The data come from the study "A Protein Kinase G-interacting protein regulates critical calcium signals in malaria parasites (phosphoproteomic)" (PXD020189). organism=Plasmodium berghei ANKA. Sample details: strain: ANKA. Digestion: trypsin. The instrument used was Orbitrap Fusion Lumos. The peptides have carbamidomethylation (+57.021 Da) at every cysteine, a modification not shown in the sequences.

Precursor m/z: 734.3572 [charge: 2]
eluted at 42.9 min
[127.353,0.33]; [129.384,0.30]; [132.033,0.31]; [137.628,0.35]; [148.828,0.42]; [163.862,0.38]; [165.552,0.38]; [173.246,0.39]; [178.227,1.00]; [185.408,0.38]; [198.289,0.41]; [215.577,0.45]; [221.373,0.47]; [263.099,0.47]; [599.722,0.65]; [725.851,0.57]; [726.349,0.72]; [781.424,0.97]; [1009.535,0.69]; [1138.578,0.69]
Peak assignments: 725.85 is precursor-NH3++; 726.35 is precursor-NH3++ isotope; 781.42 is y6; 1009.54 is y8; 1138.58 is y9
ID: NSQEDILKDYSR, probability 0.90
Calculated monoisotopic mass: 1466.7001 Da
Error: -0.2 ppm
Matched intensity: 35%
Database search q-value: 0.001
Protein: Erythrocyte membrane-associated antigen, putative (PBANKA_0801200, A0A509AI48)
Protein positions: 1480-1491
Organism: Plasmodium berghei